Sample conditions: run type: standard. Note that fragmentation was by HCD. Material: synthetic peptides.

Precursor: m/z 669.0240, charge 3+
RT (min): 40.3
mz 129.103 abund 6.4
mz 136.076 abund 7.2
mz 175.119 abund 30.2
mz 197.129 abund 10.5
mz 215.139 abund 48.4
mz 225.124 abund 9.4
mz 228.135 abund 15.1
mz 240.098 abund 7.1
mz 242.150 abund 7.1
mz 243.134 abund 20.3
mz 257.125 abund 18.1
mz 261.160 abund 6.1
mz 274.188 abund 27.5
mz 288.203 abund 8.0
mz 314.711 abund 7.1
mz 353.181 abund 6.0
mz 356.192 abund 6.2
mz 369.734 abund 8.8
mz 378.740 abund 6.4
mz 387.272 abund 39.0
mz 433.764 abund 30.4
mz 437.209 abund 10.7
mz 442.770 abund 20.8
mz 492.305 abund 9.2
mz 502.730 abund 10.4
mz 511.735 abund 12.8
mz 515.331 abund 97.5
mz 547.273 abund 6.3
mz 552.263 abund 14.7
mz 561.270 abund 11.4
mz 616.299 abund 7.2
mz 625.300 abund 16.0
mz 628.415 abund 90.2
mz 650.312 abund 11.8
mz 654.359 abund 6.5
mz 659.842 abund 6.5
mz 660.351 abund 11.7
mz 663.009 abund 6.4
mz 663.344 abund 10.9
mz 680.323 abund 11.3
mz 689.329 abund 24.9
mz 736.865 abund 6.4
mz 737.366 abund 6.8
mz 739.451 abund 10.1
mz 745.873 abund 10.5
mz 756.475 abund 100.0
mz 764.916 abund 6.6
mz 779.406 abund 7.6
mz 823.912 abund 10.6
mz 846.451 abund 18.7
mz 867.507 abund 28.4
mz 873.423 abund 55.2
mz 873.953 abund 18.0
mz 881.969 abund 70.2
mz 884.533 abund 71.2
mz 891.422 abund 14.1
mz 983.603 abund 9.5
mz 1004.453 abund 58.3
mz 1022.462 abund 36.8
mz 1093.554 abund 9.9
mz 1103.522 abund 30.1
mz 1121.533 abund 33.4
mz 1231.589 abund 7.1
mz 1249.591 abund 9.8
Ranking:
#1 ELAYREEMVQQLQIVR [very strong]
Modified residues: none | Formula: C87H145N25O27S | Mass error: +2.0 ppm | Residues whose order the peaks leave open: E1-L2, R5-E7
Annotation: Y immonium (136.08), y1 (175.12), a2 (215.14), b2-H2O (225.12), int VQ (228.14), int QL (242.15), b2 (243.13), int QQ (257.13), y2 (274.19), y5++ (314.71), int VQQ (356.19), y6++ (378.74), y3 (387.27), b7-H2O++ (437.21), y7++ (442.77), y8++ (492.31), b8-H2O++ (502.73), b8++ (511.74), y4 (515.33), b9-H2O++ (552.26), b9++ (561.27), b10++ (625.30), y5 (628.42), precursor-NH3+++ (663.34), b11-H2O++ (680.32), b11++ (689.33), b12-H2O++ (736.87), b12-H2O++ 13C (737.37), y6-NH3 (739.45), b12++ (745.87), y6 (756.48), y12++ (764.92), y13++ (846.45), y7-NH3 (867.51), y14++ (881.97), y7 (884.53), b7 (891.42), y8 (983.60), b8-H2O (1004.45), b8 (1022.46), b9-H2O (1103.52), b9 (1121.53), b10-H2O (1231.59), b10 (1249.59)